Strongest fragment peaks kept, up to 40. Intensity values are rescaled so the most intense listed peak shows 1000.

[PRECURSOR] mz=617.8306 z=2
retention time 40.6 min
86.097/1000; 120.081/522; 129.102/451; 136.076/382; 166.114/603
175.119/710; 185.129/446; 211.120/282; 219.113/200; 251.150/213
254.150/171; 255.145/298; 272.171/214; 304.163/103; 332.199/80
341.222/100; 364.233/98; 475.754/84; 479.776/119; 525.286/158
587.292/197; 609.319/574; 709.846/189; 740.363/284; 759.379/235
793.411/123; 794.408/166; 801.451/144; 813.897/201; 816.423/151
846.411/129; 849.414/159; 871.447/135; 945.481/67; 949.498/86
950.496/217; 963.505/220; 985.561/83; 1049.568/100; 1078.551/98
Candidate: RDYLSSLQPR, probability 90%
Modified residues: none
Formula: C53H87N17O17
Monoisotopic mass: 1233.6466 Da
Intensity explained: 36%
Cleavages seen: 3 of 9
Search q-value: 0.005
From protein: THO complex subunit 5 homolog (Thoc5, Q8BKT7)
Protein positions: 223-232
Observed mass: 1233.647 Da
Order taken from the database: D2-Q8
Fragment assignments:
86.097/1000 "L/I immonium"; 120.081/522 "?"; 129.102/451 "?"; 136.076/382 "Y immonium"; 166.114/603 "?"
175.119/710 "y1+"; 185.129/446 "?"; 211.120/282 "?"; 219.113/200 "?"; 251.150/213 "?"
254.150/171 "?"; 255.145/298 "y2-NH3+"; 272.171/214 "y2+"; 304.163/103 "?"; 332.199/80 "?"
341.222/100 "?"; 364.233/98 "?"; 475.754/84 "?"; 479.776/119 "?"; 525.286/158 "?"
587.292/197 "?"; 609.319/574 "prec-NH3++"; 709.846/189 "?"; 740.363/284 "?"; 759.379/235 "?"
793.411/123 "?"; 794.408/166 "?"; 801.451/144 "?"; 813.897/201 "?"; 816.423/151 "?"
846.411/129 "?"; 849.414/159 "?"; 871.447/135 "?"; 945.481/67 "b8-H2O+"; 949.498/86 "?"
950.496/217 "?"; 963.505/220 "b8+"; 985.561/83 "?"; 1049.568/100 "?"; 1078.551/98 "y9+"

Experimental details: This one is from Mus musculus. Recorded for this sample: material: nuclear extract; extract: GFP-trap immunoprecipitate. Peptides were produced with trypsin as the protease. These are HCD spectra acquired on Q Exactive HF-X.